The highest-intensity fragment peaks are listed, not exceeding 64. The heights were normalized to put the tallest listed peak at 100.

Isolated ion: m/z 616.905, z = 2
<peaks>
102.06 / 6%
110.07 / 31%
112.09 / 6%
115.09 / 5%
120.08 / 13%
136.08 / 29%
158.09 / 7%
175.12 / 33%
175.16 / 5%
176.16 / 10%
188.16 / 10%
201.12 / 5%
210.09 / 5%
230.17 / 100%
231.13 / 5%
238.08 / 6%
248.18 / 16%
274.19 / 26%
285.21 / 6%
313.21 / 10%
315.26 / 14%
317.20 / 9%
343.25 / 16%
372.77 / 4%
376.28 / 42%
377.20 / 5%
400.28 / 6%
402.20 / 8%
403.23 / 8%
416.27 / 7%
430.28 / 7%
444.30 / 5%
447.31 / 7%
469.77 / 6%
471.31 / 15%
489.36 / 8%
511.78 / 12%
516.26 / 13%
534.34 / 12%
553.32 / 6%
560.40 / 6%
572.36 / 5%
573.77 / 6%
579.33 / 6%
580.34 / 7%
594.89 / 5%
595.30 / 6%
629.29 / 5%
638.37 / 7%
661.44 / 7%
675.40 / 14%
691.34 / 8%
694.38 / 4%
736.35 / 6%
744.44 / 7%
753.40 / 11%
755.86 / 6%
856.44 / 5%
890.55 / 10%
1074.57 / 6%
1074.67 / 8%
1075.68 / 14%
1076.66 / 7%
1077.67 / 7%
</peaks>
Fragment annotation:
376.28  y1 +K[+229.1629]
489.36  y2 +L
560.40  y3 +A
661.44  y4 +T
890.55  y6 +TQ
343.25  b1 +[+229.1629]-I
444.30  b2 +T
572.36  b3 +Q
744.44  b5 +TA
315.26  a1
230.17  tag ion
Interpretation: [+229.1629]-ITQTALK[+229.1629]
ID confidence: high
Formula: C50[13C]8H103N11[15N]2O15
Calculated mass: 1231.7906 Da
Explained intensity: 31%
Cleavages seen: 6 of 6
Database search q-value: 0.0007
Protein: Lysophosphatidylcholine acyltransferase 2 (LPCAT2, Q7L5N7)
Location: 106-112
Taxon: Homo sapiens
Precursor neutral mass: 1231.795 Da
Stretches of unproven order: none

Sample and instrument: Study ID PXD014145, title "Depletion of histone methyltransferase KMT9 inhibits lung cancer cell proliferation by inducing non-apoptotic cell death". Sample source (organism): Homo sapiens. Experimental condition: strain: A549; material: cells; time: 3 days after transfection; medium: DMEM with 10% fetal calf serum; mixed conditions: siControl and siKMT9alpha knock-down, 4 replicates each. The protease used was trypsin. Data were collected with HCD fragmentation on Q Exactive.